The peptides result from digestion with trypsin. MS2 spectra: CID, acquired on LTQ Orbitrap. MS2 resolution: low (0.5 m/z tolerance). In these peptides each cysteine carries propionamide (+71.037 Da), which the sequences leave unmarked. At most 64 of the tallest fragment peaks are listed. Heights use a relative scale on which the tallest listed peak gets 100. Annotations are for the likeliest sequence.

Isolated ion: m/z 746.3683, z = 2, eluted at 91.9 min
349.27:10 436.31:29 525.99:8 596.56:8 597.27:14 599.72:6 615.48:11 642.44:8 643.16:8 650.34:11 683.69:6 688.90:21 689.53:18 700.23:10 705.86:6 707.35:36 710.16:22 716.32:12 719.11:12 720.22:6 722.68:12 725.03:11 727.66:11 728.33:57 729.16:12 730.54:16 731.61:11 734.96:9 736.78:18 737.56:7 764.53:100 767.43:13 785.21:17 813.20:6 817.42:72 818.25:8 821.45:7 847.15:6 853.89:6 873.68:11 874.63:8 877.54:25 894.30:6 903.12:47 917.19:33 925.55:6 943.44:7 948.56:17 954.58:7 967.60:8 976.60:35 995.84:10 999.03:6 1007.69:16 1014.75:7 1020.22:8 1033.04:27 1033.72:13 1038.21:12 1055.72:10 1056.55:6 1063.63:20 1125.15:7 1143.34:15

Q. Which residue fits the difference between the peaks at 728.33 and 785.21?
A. Observed difference: 56.88. Matching residue: glycine (G). Residue mass: 57.02.

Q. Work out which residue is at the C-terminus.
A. R (arginine).

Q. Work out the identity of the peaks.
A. 349.27 -> y3 +SSR | 436.31 -> y4 +S | 650.34 -> y6 +TI | 707.35 -> y7 +G | 764.53 -> y8 +G | 877.54 -> y9 +L | 948.56 -> y10 +A | 1063.63 -> y11 +D | 728.33 -> b7 | 785.21 -> b8 +G | 943.44 -> b10 +GT | 597.27 -> b6-H2O | 767.43 -> b8-H2O | 925.55 -> b10-H2O | 615.48 -> b6 or y13-H2O(2+) | 729.16 -> b7+i

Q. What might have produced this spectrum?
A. EDLADALGGTISSSR, 99%

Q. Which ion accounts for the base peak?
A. That's y8 at m/z 764.53, in other words the last 8 residues (GGTISSSR), charge 1+.

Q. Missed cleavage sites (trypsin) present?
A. None present.